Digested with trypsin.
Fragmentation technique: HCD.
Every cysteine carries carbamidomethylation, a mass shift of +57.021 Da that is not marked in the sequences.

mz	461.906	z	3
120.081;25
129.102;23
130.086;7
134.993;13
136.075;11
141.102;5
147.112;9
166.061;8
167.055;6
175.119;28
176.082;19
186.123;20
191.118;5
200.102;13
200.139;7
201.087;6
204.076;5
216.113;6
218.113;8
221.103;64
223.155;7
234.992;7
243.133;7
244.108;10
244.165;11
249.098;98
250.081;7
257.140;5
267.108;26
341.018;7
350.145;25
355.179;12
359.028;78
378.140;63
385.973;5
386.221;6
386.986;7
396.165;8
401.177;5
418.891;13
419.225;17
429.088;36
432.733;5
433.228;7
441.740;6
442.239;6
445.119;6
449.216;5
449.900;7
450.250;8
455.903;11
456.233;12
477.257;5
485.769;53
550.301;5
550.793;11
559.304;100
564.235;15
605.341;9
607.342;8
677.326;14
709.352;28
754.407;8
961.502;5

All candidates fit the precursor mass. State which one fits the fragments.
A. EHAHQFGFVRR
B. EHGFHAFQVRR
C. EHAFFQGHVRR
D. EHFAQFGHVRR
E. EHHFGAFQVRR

D

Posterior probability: 0.99
Ion assignments: 559.304 -> y9++ | 249.098 -> b2-H2O+ | 485.769 -> y8++ | 175.119 -> y1+ | 267.108 -> b2+ | 120.081 -> F immonium | 419.225 -> y10+++ M+1 | 418.891 -> y10+++ | 456.233 -> precursor-NH3+++ | 455.903 -> precursor-H2O+++ | 550.793 -> y9-NH3++ | 450.250 -> y7++ | 396.165 -> b3-H2O+ | 754.407 -> y6-NH3+ | 607.342 -> y5-NH3+ | 386.221 -> y6++ | 442.239 -> y7-NH3++ M+1 | 441.740 -> y7-NH3++ | 477.257 -> y8-NH3++